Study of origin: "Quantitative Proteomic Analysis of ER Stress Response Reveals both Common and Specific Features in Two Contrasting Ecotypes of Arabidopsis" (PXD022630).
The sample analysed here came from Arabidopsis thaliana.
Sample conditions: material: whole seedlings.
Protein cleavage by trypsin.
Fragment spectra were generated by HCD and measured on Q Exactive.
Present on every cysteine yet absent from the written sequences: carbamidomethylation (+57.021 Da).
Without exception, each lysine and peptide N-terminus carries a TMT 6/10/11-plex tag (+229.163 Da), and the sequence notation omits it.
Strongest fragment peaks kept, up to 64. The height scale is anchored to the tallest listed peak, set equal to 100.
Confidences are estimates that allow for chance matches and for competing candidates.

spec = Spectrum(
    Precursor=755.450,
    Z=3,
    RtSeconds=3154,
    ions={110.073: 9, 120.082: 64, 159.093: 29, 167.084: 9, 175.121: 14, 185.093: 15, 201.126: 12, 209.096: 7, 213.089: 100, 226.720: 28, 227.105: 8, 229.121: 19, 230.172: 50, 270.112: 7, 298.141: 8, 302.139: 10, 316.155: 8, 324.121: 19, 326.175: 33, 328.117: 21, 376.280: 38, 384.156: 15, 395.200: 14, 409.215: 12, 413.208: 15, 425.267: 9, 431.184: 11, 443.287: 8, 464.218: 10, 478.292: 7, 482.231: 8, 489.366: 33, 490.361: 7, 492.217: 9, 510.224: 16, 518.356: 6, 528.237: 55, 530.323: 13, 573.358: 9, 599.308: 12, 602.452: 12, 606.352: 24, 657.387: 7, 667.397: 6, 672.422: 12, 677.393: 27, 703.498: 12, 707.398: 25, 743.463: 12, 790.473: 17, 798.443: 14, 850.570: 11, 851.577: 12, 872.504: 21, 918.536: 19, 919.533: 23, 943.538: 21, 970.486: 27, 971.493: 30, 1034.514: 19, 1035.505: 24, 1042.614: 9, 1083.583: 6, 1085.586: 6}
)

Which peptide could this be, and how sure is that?
  NVSFLQPDGNIFTIIK (high)

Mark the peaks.
120.082 [immonium F]; 230.172 [intact tag]; 270.112 [int PDG]; 376.280 [y1+]; 384.156 [int PDGN]; 443.287 [b2+]; 489.366 [y2+]; 490.361 [y2+ isotope]; 530.323 [b3+]; 602.452 [y3+]; 677.393 [b4+]; 703.498 [y4+]; 790.473 [b5+]; 850.570 [y5+]; 851.577 [y5+ isotope]; 918.536 [b6+]; 919.533 [b6+ isotope]
Further peaks fit a co-eluting peptide: FTQTPDDFIGDMLEHLR (3+), giving 175.121 [y1+]; 425.267 [y3+]; 478.292 [b2+]; 606.352 [b3+]; 667.397 [y5+]; 707.398 [b4+]; 798.443 [y6+]; 970.486 [y8+]; 1034.514 [b7+]; 1083.583 [y9+]